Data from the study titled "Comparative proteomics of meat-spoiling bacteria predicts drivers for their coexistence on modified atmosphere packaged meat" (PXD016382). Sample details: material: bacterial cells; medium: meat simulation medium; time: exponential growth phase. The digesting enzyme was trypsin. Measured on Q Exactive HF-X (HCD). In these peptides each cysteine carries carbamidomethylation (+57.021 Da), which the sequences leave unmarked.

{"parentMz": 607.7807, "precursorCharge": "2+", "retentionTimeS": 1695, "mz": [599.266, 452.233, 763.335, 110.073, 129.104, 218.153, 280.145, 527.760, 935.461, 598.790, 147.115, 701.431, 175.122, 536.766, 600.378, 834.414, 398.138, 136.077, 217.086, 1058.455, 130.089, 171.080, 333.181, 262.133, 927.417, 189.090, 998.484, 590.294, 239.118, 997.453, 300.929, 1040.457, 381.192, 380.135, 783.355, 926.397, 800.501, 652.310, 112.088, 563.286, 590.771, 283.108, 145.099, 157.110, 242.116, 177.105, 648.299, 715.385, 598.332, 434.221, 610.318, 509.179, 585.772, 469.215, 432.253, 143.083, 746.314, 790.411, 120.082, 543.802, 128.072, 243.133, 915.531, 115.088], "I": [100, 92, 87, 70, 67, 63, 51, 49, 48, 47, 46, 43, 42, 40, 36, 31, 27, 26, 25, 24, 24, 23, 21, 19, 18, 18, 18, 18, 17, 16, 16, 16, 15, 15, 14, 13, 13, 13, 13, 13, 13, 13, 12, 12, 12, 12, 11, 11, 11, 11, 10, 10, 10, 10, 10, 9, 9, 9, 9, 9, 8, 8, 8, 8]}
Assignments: 112.09 = R-NH3 immonium, 136.08 = Y immonium, 157.11 = y1-H2O, 175.12 = y1, 434.22 = y3-H2O, 452.23 = y3, 599.27 = precursor-NH3^2+, 648.30 = b6, 746.31 = b7-NH3, 763.34 = b7, 926.40 = b8, 927.42 = y8, 1040.46 = b9, 1058.46 = y9
Best hit: RMATGMDYNR
How sure: 99%
Formula: C48H79N17O16S2
Mass error: +11.2 ppm
Explained intensity: 30%
Backbone bonds with an ion: 6 of 9
Taxon: Brochothrix thermosphacta
Likely also present: AAHTAAEMVDAK (2+, m/z 607.81): 143.08 = b2, 147.12 = y1, 218.15 = y2, 280.15 = b3, 333.18 = y3, 381.19 = b4, 432.25 = y4, 652.31 = b7, 783.36 = b8, 834.41 = y8, 935.46 = y9, 997.45 = b10